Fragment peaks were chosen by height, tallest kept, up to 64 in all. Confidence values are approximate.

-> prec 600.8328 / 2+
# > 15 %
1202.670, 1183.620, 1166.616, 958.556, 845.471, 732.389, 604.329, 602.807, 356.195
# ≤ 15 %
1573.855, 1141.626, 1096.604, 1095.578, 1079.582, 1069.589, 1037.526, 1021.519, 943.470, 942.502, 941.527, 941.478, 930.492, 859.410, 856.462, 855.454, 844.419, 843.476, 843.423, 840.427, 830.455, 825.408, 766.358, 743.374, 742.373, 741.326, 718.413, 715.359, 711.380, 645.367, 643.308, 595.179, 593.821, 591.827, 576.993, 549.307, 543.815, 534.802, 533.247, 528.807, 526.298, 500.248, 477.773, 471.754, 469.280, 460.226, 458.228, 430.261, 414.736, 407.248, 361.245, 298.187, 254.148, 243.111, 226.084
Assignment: NQILQNEK(hib)K
Chance of being right: 75%
Alternative assignments: NQILQNEKK(hib) (10%)
Too few site-determining ions to place the modification firmly.
Source protein: Myosin-10 (Myh10, Q61879) | Protein positions: 938-946 | Measured neutral mass: 1199.651 Da
Matched peaks, assuming the first:
m/z 226.084: b2-NH3
m/z 243.111: b2
m/z 356.195: b3
m/z 361.245: y2
m/z 458.228: NEK(hib) internal
m/z 469.280: b4
m/z 534.802: y8-H2O²⁺
m/z 543.815: y8²⁺
m/z 591.827: p-H2O²⁺
m/z 604.329: y4
m/z 711.380: b6
m/z 715.359: y5-NH3
m/z 732.389: y5
m/z 840.427: b7
m/z 845.471: y6
m/z 941.527: y7-NH3
m/z 958.556: y7
m/z 1037.526: b8-NH3
m/z 1069.589: y8-NH3

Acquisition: The biological material was derived from Mus musculus. Protease for the digest: trypsin. Data acquired on timsTOF Pro. Peaks come from MaxQuant's processed lists, in which most multiply charged fragments are given as 1+.